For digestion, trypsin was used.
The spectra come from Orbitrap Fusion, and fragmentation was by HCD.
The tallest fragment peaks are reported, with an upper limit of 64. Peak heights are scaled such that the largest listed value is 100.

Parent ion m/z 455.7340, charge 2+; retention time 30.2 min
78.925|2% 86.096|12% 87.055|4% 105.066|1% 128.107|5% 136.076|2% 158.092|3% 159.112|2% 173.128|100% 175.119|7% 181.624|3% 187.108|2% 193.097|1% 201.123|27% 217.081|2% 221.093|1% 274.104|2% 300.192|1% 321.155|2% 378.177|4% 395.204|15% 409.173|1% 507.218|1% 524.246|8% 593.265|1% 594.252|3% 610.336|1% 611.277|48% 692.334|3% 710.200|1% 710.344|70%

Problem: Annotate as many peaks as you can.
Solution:
ion	m/z
y1	175.119
y3	395.204
y4	524.246
y5	611.277
y6	710.344
b2	201.123
b3	300.192
y1-NH3	158.092
y2-NH3	321.155
y3-NH3	378.177
y4-NH3	507.218
y5-H2O	593.265
y5-NH3	594.252
y6-H2O	692.334
a2	173.128
internal VS-CO	159.112
internal VS	187.108
internal GY-CO	193.097
internal SE	217.081
internal GY	221.093
internal SEG	274.104
imm. L/I	86.096
imm. Y	136.076

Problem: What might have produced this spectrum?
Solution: SIVSEGYR
Probability: 0.99

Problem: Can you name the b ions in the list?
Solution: b2 and b3.

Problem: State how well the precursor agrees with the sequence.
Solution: Theoretical m/z 455.7351; mass error -2.4 ppm.

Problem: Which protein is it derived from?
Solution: Cold shock protein 1 (CSP1, O65639), residues 42 to 49 (shared; other genes: 4).